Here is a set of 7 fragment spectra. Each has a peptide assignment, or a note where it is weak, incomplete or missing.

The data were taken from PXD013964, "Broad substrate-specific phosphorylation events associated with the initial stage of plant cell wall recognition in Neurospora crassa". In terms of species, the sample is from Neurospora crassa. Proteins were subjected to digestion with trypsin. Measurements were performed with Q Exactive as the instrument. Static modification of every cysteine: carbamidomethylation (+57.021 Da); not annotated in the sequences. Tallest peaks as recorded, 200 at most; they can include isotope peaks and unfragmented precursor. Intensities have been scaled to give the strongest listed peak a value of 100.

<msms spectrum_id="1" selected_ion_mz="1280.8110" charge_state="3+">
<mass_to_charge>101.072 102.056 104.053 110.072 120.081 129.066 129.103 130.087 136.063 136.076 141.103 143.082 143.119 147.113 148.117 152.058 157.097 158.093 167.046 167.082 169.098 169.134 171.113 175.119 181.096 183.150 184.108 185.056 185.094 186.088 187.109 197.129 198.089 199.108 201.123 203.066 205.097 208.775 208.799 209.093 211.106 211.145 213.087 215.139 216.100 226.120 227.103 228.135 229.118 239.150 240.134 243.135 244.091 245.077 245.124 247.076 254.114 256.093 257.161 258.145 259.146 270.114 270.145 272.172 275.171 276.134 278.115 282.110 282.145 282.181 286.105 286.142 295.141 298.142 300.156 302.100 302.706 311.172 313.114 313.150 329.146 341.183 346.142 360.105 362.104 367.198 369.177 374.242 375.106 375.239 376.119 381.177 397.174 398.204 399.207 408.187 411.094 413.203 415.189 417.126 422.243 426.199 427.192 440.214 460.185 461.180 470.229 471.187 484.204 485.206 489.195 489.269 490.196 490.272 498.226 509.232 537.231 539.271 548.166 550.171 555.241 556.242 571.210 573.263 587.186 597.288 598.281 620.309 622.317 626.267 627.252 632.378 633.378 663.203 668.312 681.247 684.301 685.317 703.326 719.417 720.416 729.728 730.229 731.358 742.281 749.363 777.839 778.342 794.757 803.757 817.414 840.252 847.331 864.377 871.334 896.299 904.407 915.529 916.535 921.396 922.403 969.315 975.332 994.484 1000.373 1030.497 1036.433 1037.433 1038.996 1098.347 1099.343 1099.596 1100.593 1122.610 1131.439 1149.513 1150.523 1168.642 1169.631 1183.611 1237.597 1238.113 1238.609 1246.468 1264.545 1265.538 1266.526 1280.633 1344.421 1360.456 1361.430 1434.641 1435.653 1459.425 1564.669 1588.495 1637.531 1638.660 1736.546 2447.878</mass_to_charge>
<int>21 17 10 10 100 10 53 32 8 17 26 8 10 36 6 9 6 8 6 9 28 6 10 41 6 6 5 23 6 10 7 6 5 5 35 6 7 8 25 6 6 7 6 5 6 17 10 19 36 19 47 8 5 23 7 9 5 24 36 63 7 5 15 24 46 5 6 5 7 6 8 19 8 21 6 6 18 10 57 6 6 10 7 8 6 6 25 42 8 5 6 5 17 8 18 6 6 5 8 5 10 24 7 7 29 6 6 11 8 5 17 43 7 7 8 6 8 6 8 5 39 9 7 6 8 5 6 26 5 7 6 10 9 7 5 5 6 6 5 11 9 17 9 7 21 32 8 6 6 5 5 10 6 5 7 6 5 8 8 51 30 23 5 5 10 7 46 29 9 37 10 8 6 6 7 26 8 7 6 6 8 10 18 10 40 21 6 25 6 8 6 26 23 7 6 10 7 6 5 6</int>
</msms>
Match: QPS[+79.9663]PDHDEEMDDEFGAS[+79.9663]DLEGLDIDGDEMDVQK at M+2
Confidence in the match: high
Assigned peaks:
101.072 → a1+
102.056 → immonium E
104.053 → immonium M
110.072 → immonium H
120.081 → immonium F
129.103 → y1-H2O+
130.087 → y1-NH3+
147.113 → y1+
148.117 → y1+ isotope
209.093 → b2-NH3+
226.120 → b2+
257.161 → y2-H2O+
258.145 → y2-NH3+
259.146 → y2-NH3+ isotope
275.171 → y2+
276.134 → int(FGA)
282.145 → int(LEG-H2O)
286.142 → int(GLD)
295.141 → b3-H3PO4+
300.156 → int(LEG)
302.100 → int(GDE)
346.142 → int(MDV)
360.105 → int(DDE)
362.104 → int(MDD)
374.242 → y3+
375.106 → b3-H2O+
376.119 → int(EMD)
411.094 → int(GAS[+79.9663]D)
417.126 → int(DGDE)
489.269 → y4+
490.272 → y4+ isotope
587.186 → b5-H2O+
620.309 → y5+
729.728 → b12-H2O++
730.229 → b12-H2O++ isotope
749.363 → y6+
794.757 → b13-NH3++
840.252 → b7-NH3+
864.377 → y7+
896.299 → b15-H2O++
921.396 → y8+
922.403 → y8+ isotope
969.315 → b8-NH3+
975.332 → b17-H3PO4++
1036.433 → y9+
1037.433 → y9+ isotope
1098.347 → b9-NH3+
1099.343 → b9-NH3+ isotope
1149.513 → y10+
1150.523 → y10+ isotope
1264.545 → y11+
1265.538 → y11+ isotope
1344.421 → b11-NH3+
1361.430 → b11+
1434.641 → y13+
1435.653 → y13+ isotope
1459.425 → b12-NH3+
1588.495 → b13-NH3+

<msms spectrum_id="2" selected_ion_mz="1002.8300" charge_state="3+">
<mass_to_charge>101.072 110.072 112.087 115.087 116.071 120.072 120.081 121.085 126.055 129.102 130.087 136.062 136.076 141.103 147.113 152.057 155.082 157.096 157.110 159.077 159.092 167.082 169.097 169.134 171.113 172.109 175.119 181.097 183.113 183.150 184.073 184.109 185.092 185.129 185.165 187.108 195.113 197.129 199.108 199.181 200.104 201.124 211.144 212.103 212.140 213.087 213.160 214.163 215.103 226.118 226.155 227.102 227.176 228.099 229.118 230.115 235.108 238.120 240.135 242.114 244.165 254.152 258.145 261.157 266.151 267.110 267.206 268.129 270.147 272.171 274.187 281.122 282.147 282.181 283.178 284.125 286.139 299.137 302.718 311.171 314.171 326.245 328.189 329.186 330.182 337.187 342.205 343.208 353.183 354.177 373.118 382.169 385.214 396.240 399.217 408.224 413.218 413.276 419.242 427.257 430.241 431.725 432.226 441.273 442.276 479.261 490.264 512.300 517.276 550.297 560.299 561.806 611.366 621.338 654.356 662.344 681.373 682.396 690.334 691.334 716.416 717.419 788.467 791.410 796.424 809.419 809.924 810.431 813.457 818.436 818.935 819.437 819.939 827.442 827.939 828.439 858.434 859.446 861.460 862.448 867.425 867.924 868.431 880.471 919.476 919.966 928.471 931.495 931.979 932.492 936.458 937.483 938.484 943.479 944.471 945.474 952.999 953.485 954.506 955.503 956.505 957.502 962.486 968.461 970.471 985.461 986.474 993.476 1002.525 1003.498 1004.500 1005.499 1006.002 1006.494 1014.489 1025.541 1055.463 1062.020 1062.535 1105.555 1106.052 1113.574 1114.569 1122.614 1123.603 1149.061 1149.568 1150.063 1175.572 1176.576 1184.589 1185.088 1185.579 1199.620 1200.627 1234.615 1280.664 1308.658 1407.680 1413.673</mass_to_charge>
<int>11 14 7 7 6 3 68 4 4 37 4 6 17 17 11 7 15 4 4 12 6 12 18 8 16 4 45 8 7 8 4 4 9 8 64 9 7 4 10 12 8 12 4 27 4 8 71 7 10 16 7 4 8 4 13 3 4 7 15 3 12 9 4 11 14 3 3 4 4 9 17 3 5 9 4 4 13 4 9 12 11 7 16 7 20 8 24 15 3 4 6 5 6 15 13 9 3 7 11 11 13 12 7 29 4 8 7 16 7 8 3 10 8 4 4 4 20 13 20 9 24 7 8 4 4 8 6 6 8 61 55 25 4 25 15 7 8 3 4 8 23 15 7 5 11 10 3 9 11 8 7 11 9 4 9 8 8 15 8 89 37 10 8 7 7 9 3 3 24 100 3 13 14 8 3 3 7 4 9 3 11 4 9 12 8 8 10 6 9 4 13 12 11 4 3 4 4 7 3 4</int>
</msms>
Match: VLLDVASSLGDSDPTSGLRS[+79.9663]PPPFSPTGR at M+1
Confidence in the match: moderate
Alternative assignments: VLLDVASSLGDSDPTS[+79.9663]GLRSPPPFSPTGR at M+1 [very low]; VLLDVASSLGDSDPT[+79.9663]SGLRSPPPFSPTGR at M+1 [very low]
Localization is not certain.
Assigned peaks (best match):
112.087 → immonium R-NH3
120.081 → immonium F
121.085 → immonium F isotope
157.110 → y1-H2O+
175.119 → y1+
185.165 → a2+
213.160 → b2+
214.163 → b2+ isotope
240.135 → int(VAS-H2O)
258.145 → int(VAS)
286.139 → int(DVA)
326.245 → b3+
328.189 → int(LDV)
342.205 → int(LLD)
413.218 → y4-NH3+
413.276 → a4+
430.241 → y4+
441.273 → b4+
442.276 → b4+ isotope
517.276 → y5+
818.436 → y16-H3PO4++
818.935 → y16-H3PO4++ isotope
819.437 → y16-H3PO4++ 2nd isotope
819.939 → y16-H3PO4++ 3rd isotope
867.425 → y16++
867.924 → y16++ isotope
868.431 → y16++ 2nd isotope
919.476 → y18-H3PO4++
937.483 → y9-H2O+
938.484 → y9-H2O+ isotope
955.503 → y9+
956.505 → y9+ isotope
957.502 → y9+ 2nd isotope
968.461 → y18++
1005.499 → y20-H3PO4++
1006.002 → y20-H3PO4++ isotope
1025.541 → b21-H3PO4++
1062.020 → y21-H3PO4++
1105.555 → y22-H3PO4++
1106.052 → y22-H3PO4++ isotope
1149.061 → y23-H3PO4++
1149.568 → y23-H3PO4++ isotope
1150.063 → y23-H3PO4++ 2nd isotope
1184.589 → y24-H3PO4++
1185.088 → y24-H3PO4++ isotope
1407.680 → b28-NH3++

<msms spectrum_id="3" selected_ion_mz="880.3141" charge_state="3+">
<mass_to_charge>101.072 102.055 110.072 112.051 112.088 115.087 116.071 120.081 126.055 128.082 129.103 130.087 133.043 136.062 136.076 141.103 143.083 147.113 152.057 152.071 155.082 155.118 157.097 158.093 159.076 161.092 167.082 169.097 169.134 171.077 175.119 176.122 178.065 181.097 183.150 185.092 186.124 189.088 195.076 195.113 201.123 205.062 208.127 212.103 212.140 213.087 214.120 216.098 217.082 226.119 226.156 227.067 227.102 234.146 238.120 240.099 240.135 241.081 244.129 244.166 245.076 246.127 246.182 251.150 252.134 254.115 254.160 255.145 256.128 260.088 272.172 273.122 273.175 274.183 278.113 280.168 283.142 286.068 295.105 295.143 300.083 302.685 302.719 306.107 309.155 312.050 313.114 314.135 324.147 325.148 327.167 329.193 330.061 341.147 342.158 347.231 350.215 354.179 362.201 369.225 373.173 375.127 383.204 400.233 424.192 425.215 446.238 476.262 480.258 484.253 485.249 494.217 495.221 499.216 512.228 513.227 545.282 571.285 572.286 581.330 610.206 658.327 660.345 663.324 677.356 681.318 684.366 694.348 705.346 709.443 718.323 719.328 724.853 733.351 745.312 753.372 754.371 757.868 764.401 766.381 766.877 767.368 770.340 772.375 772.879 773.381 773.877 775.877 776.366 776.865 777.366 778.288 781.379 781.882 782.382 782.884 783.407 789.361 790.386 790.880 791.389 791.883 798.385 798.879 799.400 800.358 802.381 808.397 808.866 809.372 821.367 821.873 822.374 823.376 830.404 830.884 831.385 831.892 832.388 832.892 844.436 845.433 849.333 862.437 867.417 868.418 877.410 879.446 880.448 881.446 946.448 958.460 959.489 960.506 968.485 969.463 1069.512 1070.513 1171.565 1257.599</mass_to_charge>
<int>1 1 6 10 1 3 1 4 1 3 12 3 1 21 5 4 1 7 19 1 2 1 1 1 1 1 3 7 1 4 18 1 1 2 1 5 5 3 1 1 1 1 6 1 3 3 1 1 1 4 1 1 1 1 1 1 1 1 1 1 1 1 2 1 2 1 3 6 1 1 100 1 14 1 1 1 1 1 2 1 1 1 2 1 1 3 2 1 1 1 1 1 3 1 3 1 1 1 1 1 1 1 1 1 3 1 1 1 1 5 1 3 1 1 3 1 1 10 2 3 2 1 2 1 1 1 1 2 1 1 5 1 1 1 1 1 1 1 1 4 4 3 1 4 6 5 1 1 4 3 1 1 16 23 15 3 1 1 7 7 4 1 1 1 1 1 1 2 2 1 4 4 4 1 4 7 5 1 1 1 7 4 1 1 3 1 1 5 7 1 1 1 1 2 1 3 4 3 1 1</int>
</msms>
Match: GFHST[+79.9663]PAASGDEDS[+79.9663]DCCLSPDPR at M+1
Confidence in the match: low
Alternative assignments: GFHS[+79.9663]TPAASGDEDS[+79.9663]DCCLSPDPR at M+1 [very low]; GFHST[+79.9663]PAAS[+79.9663]GDEDSDCCLSPDPR at M+1 [very low]; GFHS[+79.9663]TPAAS[+79.9663]GDEDSDCCLSPDPR at M+1 [very low]
Localization is not certain.
Assigned peaks (best match):
102.055 → immonium E
110.072 → immonium H
112.088 → immonium R-NH3
120.081 → immonium F
133.043 → immonium C(cam)
158.093 → y1-NH3+
175.119 → y1+
176.122 → y1+ isotope
216.098 → int(ASG)
240.135 → int(PAA)
254.160 → y2-H2O+
255.145 → y2-NH3+
260.088 → int(SGD)
272.172 → y2+
273.175 → y2+ isotope
324.147 → b3-H2O+
327.167 → int(PAAS)
342.158 → b3+
484.253 → y4+
499.216 → int(PAASGD)
512.228 → b5-H3PO4+
513.227 → b5-H3PO4+ isotope
571.285 → y5+
572.286 → y5+ isotope
610.206 → b5+
684.366 → y6+
778.288 → b7+
849.333 → b8+

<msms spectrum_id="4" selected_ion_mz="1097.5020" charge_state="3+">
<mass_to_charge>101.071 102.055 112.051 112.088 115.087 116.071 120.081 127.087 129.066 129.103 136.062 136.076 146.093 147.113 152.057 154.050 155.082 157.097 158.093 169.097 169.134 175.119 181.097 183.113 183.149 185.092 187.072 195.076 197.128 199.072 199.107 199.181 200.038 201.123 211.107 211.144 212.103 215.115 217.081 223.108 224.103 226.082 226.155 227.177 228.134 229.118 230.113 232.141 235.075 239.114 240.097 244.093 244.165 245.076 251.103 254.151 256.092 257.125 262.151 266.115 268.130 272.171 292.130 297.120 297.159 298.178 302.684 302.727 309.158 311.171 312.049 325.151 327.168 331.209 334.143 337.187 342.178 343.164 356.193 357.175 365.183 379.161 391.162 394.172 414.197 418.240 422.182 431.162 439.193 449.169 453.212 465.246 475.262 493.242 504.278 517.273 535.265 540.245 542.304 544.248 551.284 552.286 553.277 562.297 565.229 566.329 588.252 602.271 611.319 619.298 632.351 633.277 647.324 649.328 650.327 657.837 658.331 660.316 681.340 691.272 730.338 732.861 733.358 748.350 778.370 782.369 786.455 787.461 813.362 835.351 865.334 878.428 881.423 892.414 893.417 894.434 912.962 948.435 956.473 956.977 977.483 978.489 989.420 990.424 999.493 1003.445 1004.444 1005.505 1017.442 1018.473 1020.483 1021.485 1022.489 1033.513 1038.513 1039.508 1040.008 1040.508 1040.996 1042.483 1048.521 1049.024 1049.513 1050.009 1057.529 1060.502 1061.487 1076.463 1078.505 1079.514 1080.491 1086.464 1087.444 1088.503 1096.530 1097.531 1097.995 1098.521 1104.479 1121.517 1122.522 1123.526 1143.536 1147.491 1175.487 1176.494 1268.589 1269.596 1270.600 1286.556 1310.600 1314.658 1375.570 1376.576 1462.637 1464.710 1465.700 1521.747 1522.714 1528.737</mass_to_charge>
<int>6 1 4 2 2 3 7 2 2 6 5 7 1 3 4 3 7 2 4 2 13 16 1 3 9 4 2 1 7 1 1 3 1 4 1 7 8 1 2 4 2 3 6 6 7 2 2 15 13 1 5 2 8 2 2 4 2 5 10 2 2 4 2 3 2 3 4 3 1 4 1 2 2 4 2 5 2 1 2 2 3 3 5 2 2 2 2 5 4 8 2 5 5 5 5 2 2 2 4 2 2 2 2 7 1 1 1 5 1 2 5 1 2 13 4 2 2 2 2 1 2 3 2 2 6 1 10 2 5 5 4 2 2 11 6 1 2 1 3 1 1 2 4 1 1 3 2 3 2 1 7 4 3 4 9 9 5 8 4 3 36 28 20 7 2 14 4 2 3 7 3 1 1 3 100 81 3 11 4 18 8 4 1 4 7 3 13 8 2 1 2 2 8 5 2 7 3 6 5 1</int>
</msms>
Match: ADSYQGS[+79.9663]PTQSPIVQQGPVFTQNESSGSVGR at M+2
Confidence in the match: low
Alternative assignments: ADSYQGSPTQS[+79.9663]PIVQQGPVFTQNESSGSVGR at M+2 [very low]; ADS[+79.9663]YQGSPTQSPIVQQGPVFTQNESSGSVGR at M+2 [very low]
Localization is not certain.
Assigned peaks (best match):
101.071 → immonium Q
102.055 → immonium E
112.088 → immonium R-NH3
120.081 → immonium F
136.076 → immonium Y
158.093 → y1-NH3+
175.119 → y1+
187.072 → b2+
215.115 → y2-NH3+
232.141 → y2+
254.151 → int(GPV)
256.092 → b3-H2O+
298.178 → int(SPI)
309.158 → int(PTQ-H2O)
327.168 → int(PTQ)
331.209 → y3+
356.193 → int(VQQ)
379.161 → int(SYQ)
414.197 → int(PTQS)
418.240 → y4+
475.262 → y5+
562.297 → y6+
565.229 → b5+
566.329 → int(PIVQQ)
649.328 → y7+
650.327 → y7+ isotope
691.272 → b7-H3PO4+
732.861 → y14++
733.358 → y14++ isotope
778.370 → y8+
892.414 → y9+
893.417 → y9+ isotope
1003.445 → y10-NH3+
1004.444 → y10-NH3+ isotope
1020.483 → y10+
1021.485 → y10+ isotope
1022.489 → y10+ 2nd isotope
1121.517 → y11+
1122.522 → y11+ isotope
1123.526 → y11+ 2nd isotope
1268.589 → y12+
1269.596 → y12+ isotope
1270.600 → y12+ 2nd isotope
1464.710 → y14+
1521.747 → y15+

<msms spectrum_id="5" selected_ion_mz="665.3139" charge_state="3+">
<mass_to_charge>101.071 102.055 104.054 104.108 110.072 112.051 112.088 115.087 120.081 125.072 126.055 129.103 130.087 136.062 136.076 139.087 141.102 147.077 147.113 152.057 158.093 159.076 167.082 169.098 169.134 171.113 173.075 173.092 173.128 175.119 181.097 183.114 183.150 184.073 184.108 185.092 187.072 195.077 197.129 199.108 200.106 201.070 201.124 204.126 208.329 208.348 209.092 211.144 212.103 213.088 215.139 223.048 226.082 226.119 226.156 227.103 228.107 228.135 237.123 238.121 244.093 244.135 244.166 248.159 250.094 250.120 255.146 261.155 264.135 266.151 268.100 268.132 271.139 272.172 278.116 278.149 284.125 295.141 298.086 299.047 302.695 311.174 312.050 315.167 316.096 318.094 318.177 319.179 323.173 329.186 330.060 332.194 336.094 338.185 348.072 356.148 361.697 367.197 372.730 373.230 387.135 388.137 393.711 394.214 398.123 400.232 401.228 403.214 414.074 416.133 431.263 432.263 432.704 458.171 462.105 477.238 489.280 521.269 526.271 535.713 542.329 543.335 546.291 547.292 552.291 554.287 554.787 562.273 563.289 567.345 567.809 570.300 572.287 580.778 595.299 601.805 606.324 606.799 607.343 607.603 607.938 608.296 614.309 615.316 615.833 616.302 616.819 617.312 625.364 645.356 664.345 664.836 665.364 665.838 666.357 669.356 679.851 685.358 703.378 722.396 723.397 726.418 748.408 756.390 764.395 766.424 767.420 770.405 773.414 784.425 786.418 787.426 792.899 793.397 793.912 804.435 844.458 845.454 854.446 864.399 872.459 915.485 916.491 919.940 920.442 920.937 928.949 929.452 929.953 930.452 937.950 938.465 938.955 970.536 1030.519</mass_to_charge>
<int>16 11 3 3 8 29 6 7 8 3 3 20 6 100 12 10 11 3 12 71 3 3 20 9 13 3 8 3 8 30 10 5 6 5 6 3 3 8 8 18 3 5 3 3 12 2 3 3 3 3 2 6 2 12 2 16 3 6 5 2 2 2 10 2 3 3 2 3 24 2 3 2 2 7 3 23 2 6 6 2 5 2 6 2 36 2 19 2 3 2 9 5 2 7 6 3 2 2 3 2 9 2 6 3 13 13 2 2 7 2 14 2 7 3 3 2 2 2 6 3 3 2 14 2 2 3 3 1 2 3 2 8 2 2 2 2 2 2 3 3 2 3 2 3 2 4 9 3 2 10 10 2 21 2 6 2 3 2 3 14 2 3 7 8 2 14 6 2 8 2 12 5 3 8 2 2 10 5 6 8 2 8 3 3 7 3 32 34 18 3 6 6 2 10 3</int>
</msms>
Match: TPPPQSLT[+79.9663]VQPVTS[+79.9663]PQR at M+1
Confidence in the match: low
Alternative assignments: TPPPQSLT[+79.9663]VQPVT[+79.9663]SPQR at M+1 [very low]; TPPPQS[+79.9663]LTVQPVTS[+79.9663]PQR at M+1 [very low]
Localization is not certain.
Assigned peaks (best match):
101.071 → immonium Q
112.088 → immonium R-NH3
158.093 → y1-NH3+
171.113 → a2+
175.119 → y1+
181.097 → b2-H2O+
199.108 → b2+
278.149 → b3-H2O+
400.232 → y3+
432.704 → y7++
521.269 → b5+
570.300 → y5-H3PO4+
703.378 → b7-H2O+
766.424 → y7-H3PO4+
864.399 → y7+

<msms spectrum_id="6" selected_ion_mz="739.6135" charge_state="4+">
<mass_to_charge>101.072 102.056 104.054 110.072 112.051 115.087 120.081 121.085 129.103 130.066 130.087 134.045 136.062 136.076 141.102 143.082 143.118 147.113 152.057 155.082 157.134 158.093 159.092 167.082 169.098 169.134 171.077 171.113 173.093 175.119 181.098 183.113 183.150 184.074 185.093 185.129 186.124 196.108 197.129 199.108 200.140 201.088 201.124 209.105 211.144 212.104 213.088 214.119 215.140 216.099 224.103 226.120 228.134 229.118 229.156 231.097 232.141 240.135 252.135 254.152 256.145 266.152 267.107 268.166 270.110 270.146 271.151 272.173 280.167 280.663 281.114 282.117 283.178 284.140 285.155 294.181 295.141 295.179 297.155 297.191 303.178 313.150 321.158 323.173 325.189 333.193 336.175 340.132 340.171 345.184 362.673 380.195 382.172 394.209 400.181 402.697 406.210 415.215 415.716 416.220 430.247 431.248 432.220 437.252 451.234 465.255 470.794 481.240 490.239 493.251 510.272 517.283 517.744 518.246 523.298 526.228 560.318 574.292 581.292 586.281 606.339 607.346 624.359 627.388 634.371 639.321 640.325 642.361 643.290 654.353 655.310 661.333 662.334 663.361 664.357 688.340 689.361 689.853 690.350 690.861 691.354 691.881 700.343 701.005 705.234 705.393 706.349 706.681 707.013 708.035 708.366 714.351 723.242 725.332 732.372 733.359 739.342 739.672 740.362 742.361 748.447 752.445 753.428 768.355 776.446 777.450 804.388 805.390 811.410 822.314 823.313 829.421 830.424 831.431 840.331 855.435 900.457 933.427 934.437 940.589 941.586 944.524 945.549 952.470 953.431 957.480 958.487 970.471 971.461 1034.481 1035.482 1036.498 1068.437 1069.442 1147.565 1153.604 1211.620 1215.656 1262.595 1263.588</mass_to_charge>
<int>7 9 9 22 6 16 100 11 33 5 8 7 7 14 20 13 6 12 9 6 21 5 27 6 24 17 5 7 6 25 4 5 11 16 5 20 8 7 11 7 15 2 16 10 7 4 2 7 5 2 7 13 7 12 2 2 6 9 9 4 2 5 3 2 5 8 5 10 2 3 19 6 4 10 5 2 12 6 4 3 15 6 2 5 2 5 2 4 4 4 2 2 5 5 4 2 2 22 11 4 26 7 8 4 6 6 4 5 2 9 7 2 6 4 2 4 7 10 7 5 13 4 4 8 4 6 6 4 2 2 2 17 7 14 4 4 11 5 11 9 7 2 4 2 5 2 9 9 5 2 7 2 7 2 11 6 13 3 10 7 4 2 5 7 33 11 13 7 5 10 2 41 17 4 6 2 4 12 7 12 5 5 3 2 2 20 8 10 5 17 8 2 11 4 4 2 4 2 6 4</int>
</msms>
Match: AAAAAHIGLPATSTWGTGS[+79.9663]PVGAPASGSPWK at M+1
Confidence in the match: low
Alternative assignments: AAAAAHIGLPATSTWGT[+79.9663]GSPVGAPASGSPWK at M+1 [very low]; AAAAAHIGLPATS[+79.9663]TWGTGSPVGAPASGSPWK at M+1 [very low]; AAAAAHIGLPATST[+79.9663]WGTGSPVGAPASGSPWK at M+1 [very low]
Localization is not certain.
Assigned peaks (best match):
110.072 → immonium H
115.087 → a2+
129.103 → y1-H2O+
130.087 → y1-NH3+
143.082 → b2+
147.113 → y1+
159.092 → immonium W
186.124 → a3+
196.108 → b3-H2O+
214.119 → b3+
216.099 → int(GTG)
226.120 → int(GAP)
228.134 → int(VGA)
240.135 → int(APA)
252.135 → int(PAT-H2O)
254.152 → int(PVG)
268.166 → int(GLP)
270.146 → int(PAT)
285.155 → b4+
297.155 → int(GAPA)
313.150 → int(PASG)
323.173 → b8-H2O++
325.189 → int(PVGA)
333.193 → y2+
400.181 → int(PASGS)
406.210 → y8-H2O++
415.215 → y8++
415.716 → y8++ isotope
416.220 → y8++ 2nd isotope
430.247 → y3+
431.248 → y3+ isotope
437.252 → b10++
465.255 → a6+
493.251 → b6+
517.283 → y4+
523.298 → b12++
574.292 → y5+
606.339 → b7+
607.346 → b7+ isotope
661.333 → y6+
662.334 → y6+ isotope
663.361 → b8+
690.861 → y15-H3PO4++
714.351 → y7-H2O+
732.372 → y7+
748.447 → a9+
768.355 → y16++
776.446 → b9+
777.450 → b9+ isotope
811.410 → y8-H2O+
829.421 → y8+
830.424 → y8+ isotope
831.431 → y8+ 2nd isotope
900.457 → y9+
944.524 → b11+
957.480 → y10+
958.487 → y10+ isotope
1147.565 → b25++
1153.604 → y12+
1215.656 → b14-H2O+

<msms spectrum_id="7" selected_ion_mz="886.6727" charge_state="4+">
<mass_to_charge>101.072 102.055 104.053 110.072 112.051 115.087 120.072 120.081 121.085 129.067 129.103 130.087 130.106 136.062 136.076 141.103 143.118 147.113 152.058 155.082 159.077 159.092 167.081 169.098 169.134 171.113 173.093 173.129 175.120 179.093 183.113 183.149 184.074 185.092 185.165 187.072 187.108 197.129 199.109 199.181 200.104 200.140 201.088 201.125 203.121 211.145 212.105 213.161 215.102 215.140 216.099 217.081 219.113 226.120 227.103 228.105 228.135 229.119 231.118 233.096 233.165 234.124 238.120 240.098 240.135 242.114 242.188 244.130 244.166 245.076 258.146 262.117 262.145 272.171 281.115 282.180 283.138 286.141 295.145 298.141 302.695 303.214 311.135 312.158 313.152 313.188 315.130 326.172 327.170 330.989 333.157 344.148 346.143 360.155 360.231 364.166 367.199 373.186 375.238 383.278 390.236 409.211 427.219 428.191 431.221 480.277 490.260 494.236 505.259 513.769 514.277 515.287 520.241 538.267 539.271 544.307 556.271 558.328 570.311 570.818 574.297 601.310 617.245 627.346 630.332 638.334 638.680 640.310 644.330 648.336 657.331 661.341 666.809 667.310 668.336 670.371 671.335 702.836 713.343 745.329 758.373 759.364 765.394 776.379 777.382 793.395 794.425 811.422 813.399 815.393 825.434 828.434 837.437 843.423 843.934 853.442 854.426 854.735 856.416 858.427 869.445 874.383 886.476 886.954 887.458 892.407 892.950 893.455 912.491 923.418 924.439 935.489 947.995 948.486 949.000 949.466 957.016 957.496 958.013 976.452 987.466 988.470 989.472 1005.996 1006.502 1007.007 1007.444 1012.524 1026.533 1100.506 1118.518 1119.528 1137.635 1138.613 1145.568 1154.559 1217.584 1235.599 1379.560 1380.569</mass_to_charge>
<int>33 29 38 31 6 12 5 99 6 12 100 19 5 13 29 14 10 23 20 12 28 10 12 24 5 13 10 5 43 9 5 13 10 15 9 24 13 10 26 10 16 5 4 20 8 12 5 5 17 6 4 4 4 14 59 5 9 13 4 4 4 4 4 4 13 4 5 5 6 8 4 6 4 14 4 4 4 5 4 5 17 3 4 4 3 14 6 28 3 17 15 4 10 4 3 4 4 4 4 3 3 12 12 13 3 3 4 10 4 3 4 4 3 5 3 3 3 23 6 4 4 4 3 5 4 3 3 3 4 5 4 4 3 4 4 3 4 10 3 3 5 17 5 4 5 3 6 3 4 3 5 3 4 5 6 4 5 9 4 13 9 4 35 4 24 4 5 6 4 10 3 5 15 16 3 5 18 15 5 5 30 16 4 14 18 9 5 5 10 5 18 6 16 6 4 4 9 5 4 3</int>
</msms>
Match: IKGTDEDVEMVDAQPEVTFTTPSKPTS[+79.9663]PAKDK at M+2
Confidence in the match: low
Alternative assignments: IKGTDEDVEMVDAQPEVTFTTPS[+79.9663]KPTSPAKDK at M+2 [very low]; IKGTDEDVEMVDAQPEVTFTTPSKPT[+79.9663]SPAKDK at M+2 [very low]; IKGTDEDVEMVDAQPEVTFTT[+79.9663]PSKPTSPAKDK at M+2 [very low]
Localization is not certain.
Assigned peaks (best match):
101.072 → immonium Q
102.055 → immonium E
104.053 → immonium M
120.081 → immonium F
121.085 → immonium F isotope
129.103 → y1-H2O+
130.087 → y1-NH3+
130.106 → y1-H2O+ isotope
141.103 → b3-H2O++
147.113 → y1+
187.108 → y3-NH3++
242.188 → b2+
244.130 → y2-H2O+
258.146 → b5++
262.145 → y2+
282.180 → b3-NH3+
286.141 → int(VDA)
313.188 → int(PSK)
315.130 → int(DAQ)
326.172 → int(PEV)
344.148 → int(EDV)
346.143 → int(MVD)
390.236 → y3+
427.219 → int(PEVT)
494.236 → b9++
515.287 → b5+
558.328 → y5+
627.346 → y6-H3PO4+
644.330 → b6+
666.809 → b12++
667.310 → b12++ isotope
670.371 → y13-H3PO4++
759.364 → b7+
794.425 → y15-H3PO4++
825.434 → y8-H3PO4+
843.423 → y15++
858.427 → b8+
892.950 → y16++
893.455 → y16++ isotope
923.418 → y8+
957.016 → y18-H3PO4++
987.466 → b9+
988.470 → b9+ isotope
989.472 → b9+ 2nd isotope
1005.996 → y18++
1006.502 → y18++ isotope
1007.007 → y18++ 2nd isotope
1100.506 → b10-H2O+
1118.518 → b10+
1119.528 → b10+ isotope
1137.635 → y11-H3PO4+
1154.559 → y21-NH3++
1217.584 → b11+
1235.599 → y11+